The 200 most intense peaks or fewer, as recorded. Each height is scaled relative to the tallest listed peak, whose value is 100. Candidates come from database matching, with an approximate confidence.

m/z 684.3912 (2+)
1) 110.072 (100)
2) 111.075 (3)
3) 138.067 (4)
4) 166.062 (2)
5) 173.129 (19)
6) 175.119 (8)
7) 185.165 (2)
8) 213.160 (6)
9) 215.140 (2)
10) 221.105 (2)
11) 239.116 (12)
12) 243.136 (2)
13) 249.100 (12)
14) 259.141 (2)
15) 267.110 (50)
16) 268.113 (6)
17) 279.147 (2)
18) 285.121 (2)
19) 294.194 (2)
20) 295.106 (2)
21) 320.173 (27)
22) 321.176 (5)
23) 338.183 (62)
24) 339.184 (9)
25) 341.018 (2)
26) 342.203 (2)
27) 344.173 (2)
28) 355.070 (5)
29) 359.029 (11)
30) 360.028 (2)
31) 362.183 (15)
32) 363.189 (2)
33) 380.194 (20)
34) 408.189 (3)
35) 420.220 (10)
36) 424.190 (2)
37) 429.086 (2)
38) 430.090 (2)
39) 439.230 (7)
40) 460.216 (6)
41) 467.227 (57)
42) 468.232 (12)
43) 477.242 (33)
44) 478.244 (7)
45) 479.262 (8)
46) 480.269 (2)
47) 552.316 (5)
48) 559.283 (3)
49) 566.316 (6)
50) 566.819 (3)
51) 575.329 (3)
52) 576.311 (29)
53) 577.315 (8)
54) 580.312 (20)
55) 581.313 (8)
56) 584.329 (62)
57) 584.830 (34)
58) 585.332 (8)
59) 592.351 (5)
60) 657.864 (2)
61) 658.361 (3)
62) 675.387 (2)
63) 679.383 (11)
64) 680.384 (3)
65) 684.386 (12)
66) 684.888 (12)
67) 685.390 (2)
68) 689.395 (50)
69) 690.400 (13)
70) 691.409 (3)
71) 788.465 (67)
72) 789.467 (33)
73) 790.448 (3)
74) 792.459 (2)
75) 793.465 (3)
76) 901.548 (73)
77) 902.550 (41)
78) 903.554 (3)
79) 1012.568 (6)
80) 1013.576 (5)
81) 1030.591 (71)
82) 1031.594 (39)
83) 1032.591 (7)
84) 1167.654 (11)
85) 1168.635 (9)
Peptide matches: {"SIHEIVLVGGSTR": 0.99}
Modifications: none; Error: +8.0 ppm; Matched intensity: 93%; Backbone bonds with an ion: 9 of 12; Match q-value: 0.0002; Source protein: Heat shock cognate 70 kDa protein 1 (hspB, P36415); Residues: 328-340; Species: Dictyostelium discoideum; Precursor neutral mass: 1366.768 Da; Residues the ladder does not order: S1-I2, G10-T12
Annotation:
110.072 immonium H
901.548 y9+
1030.591 y10+
788.465 y8+
338.183 b3+
584.329 y11++
467.227 b4+
267.110 internal-HE
689.395 y7+
902.550 y9+ iso1
1031.594 y10+ iso1
584.830 y11++ iso1
789.467 y8+ iso1
477.242 y5+
576.311 y6+
320.173 b3-H2O+
580.312 b5+
380.194 internal-IHE
173.129 a2+
362.183 internal-IHE-H2O
690.400 y7+ iso1
684.386 p++
249.100 internal-HE-H2O
239.116 internal-HE-CO
468.232 b4+ iso1
684.888 p++ iso1
1167.654 y11+
679.383 b6+
420.220 y4+
339.184 b3+ iso1
479.262 internal-HEIV
585.332 y11++ iso2
175.119 y1+
577.315 y6+ iso1
581.313 b5+ iso1
478.244 y5+ iso1
439.230 a4+
1032.591 y10+ iso2
460.216 y5-NH3+
268.113 internal-HE iso1
213.160 internal-IV
552.316 a5+
321.176 b3-H2O+ iso1
691.409 y7+ iso2
903.554 y9+ iso2
111.075 immonium H iso1
575.329 y11-H2O++
680.384 b6+ iso1
559.283 y6-NH3+
259.141 y2-NH3+
243.136 internal-EI
792.459 b7+
480.269 internal-HEIV iso1
675.387 p-H2O++
363.189 internal-IHE-H2O iso1
685.390 p++ iso2
215.140 internal-EI-CO
185.165 internal-IV-CO
342.203 internal-EIV

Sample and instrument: Sample source (organism): Dictyostelium discoideum. Protein digestion was performed with trypsin. Measured on Q Exactive (HCD).